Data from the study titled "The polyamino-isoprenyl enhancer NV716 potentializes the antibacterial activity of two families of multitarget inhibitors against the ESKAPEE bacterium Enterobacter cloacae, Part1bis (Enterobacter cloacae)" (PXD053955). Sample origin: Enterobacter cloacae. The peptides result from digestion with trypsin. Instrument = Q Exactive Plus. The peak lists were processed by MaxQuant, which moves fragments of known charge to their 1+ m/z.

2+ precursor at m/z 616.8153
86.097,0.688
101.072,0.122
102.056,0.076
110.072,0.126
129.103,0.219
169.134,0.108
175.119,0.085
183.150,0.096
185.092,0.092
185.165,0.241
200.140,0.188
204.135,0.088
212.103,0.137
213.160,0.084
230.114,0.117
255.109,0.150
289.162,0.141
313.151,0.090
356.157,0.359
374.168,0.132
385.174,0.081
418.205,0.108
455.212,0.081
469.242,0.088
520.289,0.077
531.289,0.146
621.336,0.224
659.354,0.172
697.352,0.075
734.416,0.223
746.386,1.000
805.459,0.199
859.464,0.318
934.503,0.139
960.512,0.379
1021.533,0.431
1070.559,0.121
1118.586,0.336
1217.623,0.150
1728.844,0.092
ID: (carb)-TQTLSQLENR [0.90]
Bonds covered: 8 of 9; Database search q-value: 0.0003; Protein match: Glycine dehydrogenase (decarboxylating) (gcvP, A0A2T4XXP2); Location: 2-11; Measured neutral mass: 1231.616 Da; Residues the ladder does not order: T1-Q2
Assigned peaks:
- y6, 746.386
- Imm-L/I, 86.097
- y8, 960.512
- b3-H2O, 356.157
- y7, 859.464
- y5, 659.354
- b2-H2O, 255.109
- y4, 531.289
- y2, 289.162
- internal QT-H2O, 212.103
- b3, 374.168
- Imm-Q, 101.072
- y9-H2O, 1070.559
- internal QT, 230.114
- y3, 418.205
- b4-H2O, 469.242
- y1, 175.119
- Imm-E, 102.056